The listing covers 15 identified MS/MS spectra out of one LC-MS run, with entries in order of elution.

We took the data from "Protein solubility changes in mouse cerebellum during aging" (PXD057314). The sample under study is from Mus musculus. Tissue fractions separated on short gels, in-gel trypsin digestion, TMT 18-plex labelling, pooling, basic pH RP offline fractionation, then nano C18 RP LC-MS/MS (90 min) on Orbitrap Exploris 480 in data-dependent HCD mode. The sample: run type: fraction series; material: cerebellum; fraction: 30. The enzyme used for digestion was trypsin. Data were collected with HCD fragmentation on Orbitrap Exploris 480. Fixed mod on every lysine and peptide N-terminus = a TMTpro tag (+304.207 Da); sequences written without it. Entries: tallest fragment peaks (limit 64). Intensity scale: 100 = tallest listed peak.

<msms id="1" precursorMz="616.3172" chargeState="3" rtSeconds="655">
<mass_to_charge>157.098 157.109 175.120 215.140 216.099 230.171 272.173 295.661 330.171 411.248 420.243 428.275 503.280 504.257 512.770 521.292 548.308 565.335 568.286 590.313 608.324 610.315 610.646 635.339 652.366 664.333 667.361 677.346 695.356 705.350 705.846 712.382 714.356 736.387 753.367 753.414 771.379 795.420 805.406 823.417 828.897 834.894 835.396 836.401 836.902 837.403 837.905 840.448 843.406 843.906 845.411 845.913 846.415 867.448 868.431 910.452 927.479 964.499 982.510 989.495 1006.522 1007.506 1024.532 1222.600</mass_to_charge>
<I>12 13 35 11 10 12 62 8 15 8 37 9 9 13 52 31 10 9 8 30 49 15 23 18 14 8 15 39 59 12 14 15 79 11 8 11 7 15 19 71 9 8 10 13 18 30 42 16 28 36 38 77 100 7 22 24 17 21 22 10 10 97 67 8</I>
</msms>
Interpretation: DTSSQPSSTSHRPR, probability 0.99
Precursor error: +2.4 ppm | Share of listed intensity explained: 65% | Taxon: Mus musculus | Precursor neutral mass: 1845.930 Da | Order not fixed by the main ion series: none
Peaks accounted for:
1007.506: b7
714.356: y13^2
823.417: b5
1024.532: y9
272.173: y2
695.356: b4
512.770: y9^2
608.324: b3
677.346: b4-H2O
420.243: b1
175.120: y1
521.292: b2
590.313: b3-H2O
910.452: y8-NH3
610.646: parent-NH3^3
805.406: b5-H2O
635.339: y5-NH3
927.479: y8
840.448: y7
610.315: parent-H2O^3
795.420: a5
667.361: a4
705.846: y13-NH3^2
652.366: y5
504.257: y9-NH3^2
157.109: y1-H2O
705.350: y13-H2O^2
736.387: y6-NH3
753.414: y6
548.308: y4-NH3
989.495: b7-H2O
1006.522: y9-H2O
216.099: int SQ
565.335: y4
428.275: y3
503.280: b2-H2O
1222.600: y11-NH3
568.286: y10-NH3^2
411.248: y3-NH3

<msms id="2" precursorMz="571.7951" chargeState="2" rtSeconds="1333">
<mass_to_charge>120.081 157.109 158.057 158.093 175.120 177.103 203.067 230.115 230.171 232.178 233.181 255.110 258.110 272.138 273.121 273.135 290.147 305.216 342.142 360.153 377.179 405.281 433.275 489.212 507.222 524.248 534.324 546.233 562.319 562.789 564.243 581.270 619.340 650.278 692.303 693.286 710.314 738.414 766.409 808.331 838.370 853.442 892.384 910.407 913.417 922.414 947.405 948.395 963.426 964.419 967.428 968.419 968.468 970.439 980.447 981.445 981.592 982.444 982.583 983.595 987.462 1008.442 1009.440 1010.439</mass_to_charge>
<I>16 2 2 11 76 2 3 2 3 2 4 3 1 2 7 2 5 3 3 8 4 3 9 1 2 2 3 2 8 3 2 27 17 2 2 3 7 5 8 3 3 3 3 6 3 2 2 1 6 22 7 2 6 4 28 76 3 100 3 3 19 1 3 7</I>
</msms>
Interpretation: QEGFSDR, probability 0.99
Precursor error: +6.0 ppm | Share of listed intensity explained: 42% | Taxon: Mus musculus | Precursor neutral mass: 1141.576 Da | Order not fixed by the main ion series: none
Peaks accounted for:
175.120: y1
581.270: y5
619.340: b3
120.081: immonium F
158.093: y1-NH3
433.275: b1
766.409: b4
360.153: y3-NH3
562.319: b2
710.314: y6
273.121: y2-NH3
968.468: b6
738.414: a4
290.147: y2
377.179: y3
562.789: parent-H2O^2
534.324: a2
693.286: y6-NH3
853.442: b5
203.067: int SD
405.281: a1
305.216: cleaved tag
524.248: y4
272.138: y2-H2O
507.222: y4-NH3
564.243: y5-NH3
157.109: y1-H2O
692.303: y6-H2O

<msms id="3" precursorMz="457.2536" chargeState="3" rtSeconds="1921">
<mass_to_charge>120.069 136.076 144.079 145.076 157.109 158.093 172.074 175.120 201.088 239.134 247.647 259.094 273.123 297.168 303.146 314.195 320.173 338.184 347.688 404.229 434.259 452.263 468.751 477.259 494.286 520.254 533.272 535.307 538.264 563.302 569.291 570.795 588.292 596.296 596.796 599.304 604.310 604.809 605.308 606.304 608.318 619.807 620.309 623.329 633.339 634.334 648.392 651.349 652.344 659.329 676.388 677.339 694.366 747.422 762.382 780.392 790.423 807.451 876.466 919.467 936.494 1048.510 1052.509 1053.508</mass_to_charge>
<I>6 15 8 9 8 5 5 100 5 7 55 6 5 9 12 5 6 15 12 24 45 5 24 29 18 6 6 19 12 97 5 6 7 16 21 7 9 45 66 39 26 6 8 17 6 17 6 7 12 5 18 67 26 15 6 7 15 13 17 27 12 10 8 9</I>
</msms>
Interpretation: EEIAEYRR, probability 0.99
Precursor error: +4.9 ppm | Share of listed intensity explained: 65% | Taxon: Mus musculus | Precursor neutral mass: 1368.739 Da | Order not fixed by the main ion series: Y6-R7
Peaks accounted for:
175.120: y1
563.302: b2
677.339: y5-NH3
247.647: y3^2
434.259: b1
606.304: y4-NH3
477.259: y3-NH3
919.467: y7-NH3
694.366: y5
404.229: y6^2
468.751: y7^2
535.307: a2
676.388: b3
494.286: y3
876.466: b5
623.329: y4
747.422: b4
136.076: immonium Y
790.423: y6-NH3
807.451: y6
347.688: y5^2
936.494: y7
157.109: y1-H2O
239.134: y3-NH3^2
320.173: int YR
648.392: a3
520.254: int AEYR
158.093: y1-NH3
201.088: int AE
314.195: y2-NH3

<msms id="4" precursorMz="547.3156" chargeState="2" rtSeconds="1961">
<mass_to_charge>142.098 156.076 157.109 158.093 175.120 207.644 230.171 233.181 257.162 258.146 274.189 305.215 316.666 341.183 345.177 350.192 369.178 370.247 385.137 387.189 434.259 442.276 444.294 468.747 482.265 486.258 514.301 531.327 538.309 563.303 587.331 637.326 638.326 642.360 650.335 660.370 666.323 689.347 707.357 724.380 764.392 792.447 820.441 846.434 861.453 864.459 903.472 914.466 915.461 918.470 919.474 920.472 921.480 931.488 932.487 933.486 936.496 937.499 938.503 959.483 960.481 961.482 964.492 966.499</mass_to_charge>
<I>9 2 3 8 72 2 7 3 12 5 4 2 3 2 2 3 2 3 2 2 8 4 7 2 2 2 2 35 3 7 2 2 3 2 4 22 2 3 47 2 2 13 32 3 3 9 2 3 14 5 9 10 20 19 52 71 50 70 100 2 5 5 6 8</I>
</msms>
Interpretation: EESGLVR, probability 0.99
Precursor error: +6.1 ppm | Share of listed intensity explained: 36% | Taxon: Mus musculus | Precursor neutral mass: 1092.617 Da | Order not fixed by the main ion series: none
Peaks accounted for:
175.120: y1
707.357: b4
531.327: y5
820.441: b5
660.370: y6
792.447: a5
257.162: y2-NH3
158.093: y1-NH3
434.259: b1
563.303: b2
444.294: y4
258.146: int SGL
650.335: b3
274.189: y2
370.247: y3-NH3
689.347: b4-H2O
538.309: parent-H2O^2
157.109: y1-H2O
514.301: y5-NH3
305.215: cleaved tag
387.189: int ESGL
642.360: y6-H2O

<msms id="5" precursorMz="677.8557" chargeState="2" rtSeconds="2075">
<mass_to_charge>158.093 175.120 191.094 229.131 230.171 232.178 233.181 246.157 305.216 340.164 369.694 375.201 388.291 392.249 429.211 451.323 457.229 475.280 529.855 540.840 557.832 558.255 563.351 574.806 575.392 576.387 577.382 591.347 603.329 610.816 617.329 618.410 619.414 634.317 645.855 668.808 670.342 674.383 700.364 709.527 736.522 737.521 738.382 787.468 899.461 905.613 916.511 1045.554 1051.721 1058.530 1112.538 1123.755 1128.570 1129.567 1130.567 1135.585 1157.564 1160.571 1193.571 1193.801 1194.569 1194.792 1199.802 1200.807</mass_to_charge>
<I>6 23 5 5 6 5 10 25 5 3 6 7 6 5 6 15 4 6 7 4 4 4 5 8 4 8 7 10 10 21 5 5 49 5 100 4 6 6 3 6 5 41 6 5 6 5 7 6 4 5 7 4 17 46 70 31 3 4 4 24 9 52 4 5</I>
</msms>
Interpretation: SAQM[Oxidation]LEEAR, probability 0.90
Precursor error: +6.3 ppm | Share of listed intensity explained: 29% | Taxon: Mus musculus | Precursor neutral mass: 1353.697 Da | Order not fixed by the main ion series: A2-Q3, L5-E6
Peaks accounted for:
645.855: parent-CH4SO^2
246.157: y2
175.120: y1
591.347: b3
916.511: b6-CH4SO
375.201: y3
738.382: b4
158.093: y1-NH3
674.383: b4-CH4SO
1045.554: b7-CH4SO
899.461: y8-CH4SO
563.351: a3
617.329: y5
305.216: cleaved tag
229.131: y2-NH3
392.249: b1
787.468: b5-CH4SO
700.364: y6-CH4SO

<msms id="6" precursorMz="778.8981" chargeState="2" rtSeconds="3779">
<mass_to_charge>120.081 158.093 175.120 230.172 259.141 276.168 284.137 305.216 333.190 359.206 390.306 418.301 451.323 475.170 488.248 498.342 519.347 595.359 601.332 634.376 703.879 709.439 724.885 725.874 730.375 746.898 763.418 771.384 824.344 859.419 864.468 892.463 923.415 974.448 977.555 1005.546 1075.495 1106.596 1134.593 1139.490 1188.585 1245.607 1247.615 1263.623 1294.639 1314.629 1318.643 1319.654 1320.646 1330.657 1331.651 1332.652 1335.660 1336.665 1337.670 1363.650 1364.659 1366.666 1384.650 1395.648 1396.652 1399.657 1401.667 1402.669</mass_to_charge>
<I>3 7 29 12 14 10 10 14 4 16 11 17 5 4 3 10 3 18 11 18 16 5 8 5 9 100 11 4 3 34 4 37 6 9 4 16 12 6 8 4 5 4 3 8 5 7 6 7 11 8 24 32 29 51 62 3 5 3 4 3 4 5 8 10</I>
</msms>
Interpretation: LTDEEIEM[Oxidation]TR, probability 0.99
Precursor error: +5.9 ppm | Share of listed intensity explained: 52% | Taxon: Mus musculus | Precursor neutral mass: 1555.782 Da | Order not fixed by the main ion series: none
Peaks accounted for:
746.898: parent-CH4SO^2
892.463: b5
859.419: y7-CH4SO
175.120: y1
634.376: b3
418.301: b1
359.206: y3-CH4SO
1005.546: b6
259.141: y2-NH3
305.216: cleaved tag
1075.495: y9-CH4SO
763.418: b4
601.332: y5-CH4SO
390.306: a1
276.168: y2
974.448: y8-CH4SO
730.375: y6-CH4SO
1263.623: b8-H2O
1134.593: b7
158.093: y1-NH3
1106.596: a7
923.415: y7
1364.659: b9-H2O
977.555: a6
475.170: int TDEE
864.468: a5
1139.490: y9
488.248: y4-CH4SO
519.347: b2

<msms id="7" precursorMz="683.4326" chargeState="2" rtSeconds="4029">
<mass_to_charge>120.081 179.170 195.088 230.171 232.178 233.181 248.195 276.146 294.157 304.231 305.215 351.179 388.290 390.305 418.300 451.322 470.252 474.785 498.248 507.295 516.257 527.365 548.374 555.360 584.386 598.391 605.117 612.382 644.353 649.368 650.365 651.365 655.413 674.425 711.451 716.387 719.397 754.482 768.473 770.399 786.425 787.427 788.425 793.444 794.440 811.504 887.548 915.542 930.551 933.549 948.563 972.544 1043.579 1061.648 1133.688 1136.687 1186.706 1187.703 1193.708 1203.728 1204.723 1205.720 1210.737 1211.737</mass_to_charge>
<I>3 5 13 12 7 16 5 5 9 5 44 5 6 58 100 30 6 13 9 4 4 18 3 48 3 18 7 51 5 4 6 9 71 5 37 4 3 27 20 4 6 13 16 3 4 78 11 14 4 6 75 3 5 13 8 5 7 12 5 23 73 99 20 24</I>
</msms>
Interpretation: IHGVGFK, probability 0.99
Precursor error: +5.9 ppm | Share of listed intensity explained: 61% | Taxon: Mus musculus | Precursor neutral mass: 1364.851 Da | Order not fixed by the main ion series: none
Peaks accounted for:
418.300: b1
811.504: y5
948.563: y6
655.413: y3
390.305: a1
612.382: b3
555.360: b2
305.215: cleaved tag
711.451: b4
451.322: y1
754.482: y4
768.473: b5
527.365: a2
598.391: y2
915.542: b6
195.088: int HG
474.785: y6^2
887.548: a6
294.157: int HGV
674.425: parent-H2O^2
351.179: int HGVG
120.081: immonium F
584.386: a3

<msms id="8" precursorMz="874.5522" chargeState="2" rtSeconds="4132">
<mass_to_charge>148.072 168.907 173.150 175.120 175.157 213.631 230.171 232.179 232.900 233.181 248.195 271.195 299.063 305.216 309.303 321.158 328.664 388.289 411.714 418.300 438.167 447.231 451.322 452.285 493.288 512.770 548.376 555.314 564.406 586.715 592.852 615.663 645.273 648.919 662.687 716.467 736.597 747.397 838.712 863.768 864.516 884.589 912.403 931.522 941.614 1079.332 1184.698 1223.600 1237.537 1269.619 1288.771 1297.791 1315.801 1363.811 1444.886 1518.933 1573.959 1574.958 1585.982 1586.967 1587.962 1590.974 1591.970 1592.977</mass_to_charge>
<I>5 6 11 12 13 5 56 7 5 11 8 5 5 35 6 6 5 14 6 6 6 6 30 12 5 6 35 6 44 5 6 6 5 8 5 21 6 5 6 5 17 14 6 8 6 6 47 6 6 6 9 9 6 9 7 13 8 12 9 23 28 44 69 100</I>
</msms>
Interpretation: FKGQDLK, probability 0.90
Precursor error: +4.8 ppm | Share of listed intensity explained: 25% | Taxon: Mus musculus | Precursor neutral mass: 1747.090 Da | Order not fixed by the main ion series: Q4-D5
Peaks accounted for:
1184.698: b5
564.406: y2
305.216: cleaved tag
451.322: y1
864.516: y5
884.589: b2
452.285: b1
1297.791: b6
648.919: y6^2
941.614: b3
592.852: b5^2

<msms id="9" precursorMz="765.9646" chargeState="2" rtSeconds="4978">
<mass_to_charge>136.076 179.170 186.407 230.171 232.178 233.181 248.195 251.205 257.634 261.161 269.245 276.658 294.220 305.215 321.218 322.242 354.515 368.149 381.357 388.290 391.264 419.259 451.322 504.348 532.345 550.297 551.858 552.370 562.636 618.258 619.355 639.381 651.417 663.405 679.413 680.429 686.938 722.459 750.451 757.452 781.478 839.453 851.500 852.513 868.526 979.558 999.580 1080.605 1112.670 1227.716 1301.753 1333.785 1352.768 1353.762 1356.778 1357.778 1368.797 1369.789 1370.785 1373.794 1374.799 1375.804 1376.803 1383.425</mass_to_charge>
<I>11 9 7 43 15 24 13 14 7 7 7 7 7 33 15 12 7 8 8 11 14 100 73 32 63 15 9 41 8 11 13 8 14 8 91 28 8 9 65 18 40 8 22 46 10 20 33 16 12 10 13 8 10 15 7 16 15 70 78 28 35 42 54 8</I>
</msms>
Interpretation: NLFATQTK, probability 0.99
Precursor error: +5.5 ppm | Share of listed intensity explained: 52% | Taxon: Mus musculus | Precursor neutral mass: 1529.915 Da | Order not fixed by the main ion series: none
Peaks accounted for:
419.259: b1
679.413: b3
451.322: y1
750.451: b4
532.345: b2
852.513: y5
552.370: y2
781.478: y4
305.215: cleaved tag
999.580: y6
504.348: a2
680.429: y3
851.500: b5
979.558: b6
757.452: parent-NH3^2
1080.605: b7
651.417: a3
391.264: a1
1112.670: y7
722.459: a4
663.405: y3-NH3
261.161: int LF

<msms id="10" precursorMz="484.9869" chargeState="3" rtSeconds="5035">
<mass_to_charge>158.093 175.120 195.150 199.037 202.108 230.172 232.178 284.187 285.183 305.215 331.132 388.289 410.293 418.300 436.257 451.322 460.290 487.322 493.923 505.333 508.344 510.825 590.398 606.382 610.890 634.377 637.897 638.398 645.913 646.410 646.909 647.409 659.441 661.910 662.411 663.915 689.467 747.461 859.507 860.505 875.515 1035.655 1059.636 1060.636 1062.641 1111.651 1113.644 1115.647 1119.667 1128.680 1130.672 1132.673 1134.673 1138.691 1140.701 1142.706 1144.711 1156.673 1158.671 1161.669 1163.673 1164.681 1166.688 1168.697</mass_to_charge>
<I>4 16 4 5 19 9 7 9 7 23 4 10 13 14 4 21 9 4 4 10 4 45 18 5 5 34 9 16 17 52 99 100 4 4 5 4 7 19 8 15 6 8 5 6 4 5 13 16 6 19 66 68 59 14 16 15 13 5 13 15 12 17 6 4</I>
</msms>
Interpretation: LSELVRK, probability 0.90
Precursor error: +4.7 ppm | Share of listed intensity explained: 16% | Taxon: Mus musculus | Precursor neutral mass: 1451.939 Da | Order not fixed by the main ion series: V5-R6
Peaks accounted for:
634.377: b3
305.215: cleaved tag
451.322: y1
747.461: b4
590.398: y2-NH3
418.300: b1
410.293: y4^2
505.333: b2
1035.655: y6
689.467: y3-NH3
606.382: a3
487.322: b2-H2O

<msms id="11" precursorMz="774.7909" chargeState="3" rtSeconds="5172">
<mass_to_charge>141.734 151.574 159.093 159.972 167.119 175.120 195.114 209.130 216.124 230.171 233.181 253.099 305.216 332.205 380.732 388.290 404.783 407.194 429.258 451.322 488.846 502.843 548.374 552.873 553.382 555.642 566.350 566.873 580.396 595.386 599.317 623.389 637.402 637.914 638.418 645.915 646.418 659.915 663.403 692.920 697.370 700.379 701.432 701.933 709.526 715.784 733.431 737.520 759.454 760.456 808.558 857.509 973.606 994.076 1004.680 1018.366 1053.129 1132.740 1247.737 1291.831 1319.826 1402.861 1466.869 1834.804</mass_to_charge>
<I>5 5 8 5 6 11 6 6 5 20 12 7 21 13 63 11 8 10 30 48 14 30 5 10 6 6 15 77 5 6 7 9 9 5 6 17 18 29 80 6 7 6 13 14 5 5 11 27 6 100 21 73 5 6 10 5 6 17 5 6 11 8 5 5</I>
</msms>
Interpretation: KAPVQWM[Oxidation]PPPDK, probability 0.99
Precursor error: +5.2 ppm | Share of listed intensity explained: 68% | Taxon: Mus musculus | Precursor neutral mass: 2321.351 Da | Order not fixed by the main ion series: P3-V4
Peaks accounted for:
760.456: y4
663.403: y3
566.873: b5^2
857.509: y5
380.732: y4^2
451.322: y1
429.258: y5^2
502.843: b4^2
659.915: b6^2
737.520: b1
808.558: b2
305.216: cleaved tag
1132.740: b5
566.350: y2
332.205: y3^2
733.431: b7^2
407.194: int PPPD
1004.680: b4
159.093: immonium W
404.783: b2^2
195.114: int PP
167.119: int PP-CO
700.379: y9-H2O^2
709.526: a1

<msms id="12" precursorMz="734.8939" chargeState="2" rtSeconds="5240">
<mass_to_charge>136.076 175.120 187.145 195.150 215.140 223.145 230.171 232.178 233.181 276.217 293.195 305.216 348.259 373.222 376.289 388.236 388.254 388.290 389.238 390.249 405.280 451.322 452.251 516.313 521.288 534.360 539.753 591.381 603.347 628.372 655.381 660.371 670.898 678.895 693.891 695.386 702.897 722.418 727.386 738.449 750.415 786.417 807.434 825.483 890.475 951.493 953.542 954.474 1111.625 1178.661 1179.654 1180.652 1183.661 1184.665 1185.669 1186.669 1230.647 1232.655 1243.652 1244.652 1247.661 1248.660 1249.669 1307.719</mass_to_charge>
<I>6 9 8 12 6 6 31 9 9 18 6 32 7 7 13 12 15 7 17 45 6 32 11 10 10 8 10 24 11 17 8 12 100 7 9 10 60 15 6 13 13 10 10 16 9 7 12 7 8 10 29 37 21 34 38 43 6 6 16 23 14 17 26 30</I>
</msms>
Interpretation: M[Oxidation]QSFGM[Oxidation]K, probability 0.90
Precursor error: +1.5 ppm | Share of listed intensity explained: 23% | Precursor neutral mass: 1467.773 Da | Order not fixed by the main ion series: Q2-F4, G5-M6
Peaks accounted for:
702.897: parent-CH4SO^2
305.216: cleaved tag
451.322: y1
591.381: y3-CH4SO
825.483: y5-CH4SO
738.449: y4-CH4SO
750.415: b4-CH4SO
953.542: y6-CH4SO
452.251: b1
807.434: b5-CH4SO
516.313: b2-CH4SO
534.360: y2-CH4SO
655.381: y3
954.474: b6-CH4SO

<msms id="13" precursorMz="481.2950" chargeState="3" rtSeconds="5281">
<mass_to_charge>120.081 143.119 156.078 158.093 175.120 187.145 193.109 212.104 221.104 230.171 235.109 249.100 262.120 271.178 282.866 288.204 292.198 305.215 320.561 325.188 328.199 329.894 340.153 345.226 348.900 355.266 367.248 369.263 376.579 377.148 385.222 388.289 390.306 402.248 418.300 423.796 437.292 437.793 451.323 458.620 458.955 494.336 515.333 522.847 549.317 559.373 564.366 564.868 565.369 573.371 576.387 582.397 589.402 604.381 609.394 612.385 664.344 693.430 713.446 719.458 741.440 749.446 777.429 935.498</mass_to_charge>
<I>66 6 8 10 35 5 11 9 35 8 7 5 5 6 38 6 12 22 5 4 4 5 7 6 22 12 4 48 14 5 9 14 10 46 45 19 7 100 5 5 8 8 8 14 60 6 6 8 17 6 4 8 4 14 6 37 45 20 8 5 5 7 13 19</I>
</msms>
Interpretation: LFQHPNILR, probability 0.95 or LFQHPINLR, probability 0.05
The peaks leave doubt about the order of one residue pair.
Precursor error: +7.3 ppm | Share of listed intensity explained: 29% | Taxon: Mus musculus | Precursor neutral mass: 1440.863 Da | Order not fixed by the main ion series: N6-I7
Peaks accounted for (best match):
120.081: immonium F
418.300: b1
612.385: y5
175.120: y1
305.215: cleaved tag
693.430: b3
565.369: b2
390.306: a1
158.093: y1-NH3
515.333: y4
749.446: y6
288.204: y2
271.178: y2-NH3
325.188: int PNI

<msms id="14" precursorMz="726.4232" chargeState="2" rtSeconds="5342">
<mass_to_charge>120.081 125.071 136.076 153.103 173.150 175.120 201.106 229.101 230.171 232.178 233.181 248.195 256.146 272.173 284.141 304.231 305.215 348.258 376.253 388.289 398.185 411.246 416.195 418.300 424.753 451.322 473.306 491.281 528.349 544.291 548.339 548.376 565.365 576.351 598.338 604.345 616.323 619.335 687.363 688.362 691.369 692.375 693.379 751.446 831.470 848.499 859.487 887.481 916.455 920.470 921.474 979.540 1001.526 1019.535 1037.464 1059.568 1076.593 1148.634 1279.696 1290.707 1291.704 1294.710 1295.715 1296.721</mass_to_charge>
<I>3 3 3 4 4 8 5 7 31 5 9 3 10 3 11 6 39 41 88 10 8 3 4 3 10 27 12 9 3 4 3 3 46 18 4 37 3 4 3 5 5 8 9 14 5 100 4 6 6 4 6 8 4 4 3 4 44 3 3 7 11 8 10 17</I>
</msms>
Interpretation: APMPWNK, probability 0.99
Precursor error: +4.6 ppm | Share of listed intensity explained: 69% | Taxon: Mus musculus | Precursor neutral mass: 1450.832 Da | Order not fixed by the main ion series: none
Peaks accounted for:
848.499: y4
376.253: b1
565.365: y2
1076.593: y6
348.258: a1
305.215: cleaved tag
604.345: b3
451.322: y1
576.351: a3
751.446: y3
473.306: b2
284.141: int PW
424.753: y4^2
256.146: int PW-CO
979.540: y5
398.185: int PWN
229.101: int PM
887.481: b5
201.106: int PM-CO
831.470: y4-NH3
1059.568: y6-NH3
859.487: a5
1001.526: b6
548.339: y2-NH3

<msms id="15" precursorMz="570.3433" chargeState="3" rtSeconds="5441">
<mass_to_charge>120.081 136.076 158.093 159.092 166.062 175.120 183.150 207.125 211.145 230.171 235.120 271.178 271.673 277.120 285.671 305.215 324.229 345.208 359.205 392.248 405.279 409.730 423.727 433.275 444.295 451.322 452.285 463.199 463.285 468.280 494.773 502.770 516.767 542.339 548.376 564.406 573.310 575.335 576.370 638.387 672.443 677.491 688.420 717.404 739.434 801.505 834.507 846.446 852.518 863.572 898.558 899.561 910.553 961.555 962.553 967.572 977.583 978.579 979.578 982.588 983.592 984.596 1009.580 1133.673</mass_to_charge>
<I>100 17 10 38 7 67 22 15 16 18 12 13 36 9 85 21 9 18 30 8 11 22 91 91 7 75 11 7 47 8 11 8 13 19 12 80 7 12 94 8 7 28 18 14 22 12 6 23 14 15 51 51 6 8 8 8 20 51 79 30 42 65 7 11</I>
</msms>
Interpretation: QHFEWLLK, probability 0.99
Precursor error: +7.2 ppm | Share of listed intensity explained: 42% | Taxon: Mus musculus | Precursor neutral mass: 1708.008 Da | Order not fixed by the main ion series: none
Peaks accounted for:
120.081: immonium F
423.727: b4^2
433.275: b1
285.671: b2^2
564.406: y2
451.322: y1
159.092: immonium W
359.205: b3^2
677.491: y3
846.446: b4
305.215: cleaved tag
542.339: a2
863.572: y4
717.404: b3
516.767: b5^2
405.279: a1
277.120: int FE
463.199: int FEW
573.310: b6^2